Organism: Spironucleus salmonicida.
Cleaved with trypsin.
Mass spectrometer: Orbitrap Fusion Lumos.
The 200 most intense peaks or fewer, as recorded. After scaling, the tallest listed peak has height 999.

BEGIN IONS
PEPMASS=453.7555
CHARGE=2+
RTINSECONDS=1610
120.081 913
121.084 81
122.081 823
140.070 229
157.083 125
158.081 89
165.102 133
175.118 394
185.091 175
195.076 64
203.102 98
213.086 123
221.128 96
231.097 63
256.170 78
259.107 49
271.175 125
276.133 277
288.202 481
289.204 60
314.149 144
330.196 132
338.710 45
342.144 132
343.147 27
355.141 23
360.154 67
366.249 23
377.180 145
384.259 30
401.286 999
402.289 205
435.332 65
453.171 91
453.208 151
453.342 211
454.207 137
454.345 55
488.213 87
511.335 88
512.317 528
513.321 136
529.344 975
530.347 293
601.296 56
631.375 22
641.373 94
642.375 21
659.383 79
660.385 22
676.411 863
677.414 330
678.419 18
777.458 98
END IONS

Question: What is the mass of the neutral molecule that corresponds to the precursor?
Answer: Multiplying (m/z − 1.00728) by 2 gives a neutral mass of 905.496 Da.

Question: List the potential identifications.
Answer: ETFQLLR 99%

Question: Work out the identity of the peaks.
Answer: 120.081 immonium F, 121.084 immonium F iso1, 175.118 y1, 203.102 a2, 213.086 b2-18, 231.097 b2, 271.175 y2-17, 276.133 int FQ, 288.202 y2, 289.204 y2 iso1, 330.196 y5-17^2, 338.710 y5^2, 360.154 b3-18, 377.180 int TFQ, 384.259 y3-17, 401.286 y3, 402.289 y3 iso1, 488.213 b4-18, 511.335 y4-18, 512.317 y4-17, 513.321 y4-17 iso1, 529.344 y4, 530.347 y4 iso1, 601.296 b5-18, 659.383 y5-17, 660.385 y5-17 iso1, 676.411 y5, 677.414 y5 iso1, 678.419 y5 iso2, 777.458 y6

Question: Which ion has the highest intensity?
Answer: The peak at m/z 401.286 belongs to y3, i.e. the last 3 residues (LLR), charge 1+.

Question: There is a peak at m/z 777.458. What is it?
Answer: m/z 777.458 corresponds to y6, i.e. the last 6 residues (TFQLLR), charge 1+.

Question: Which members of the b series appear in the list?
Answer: b2.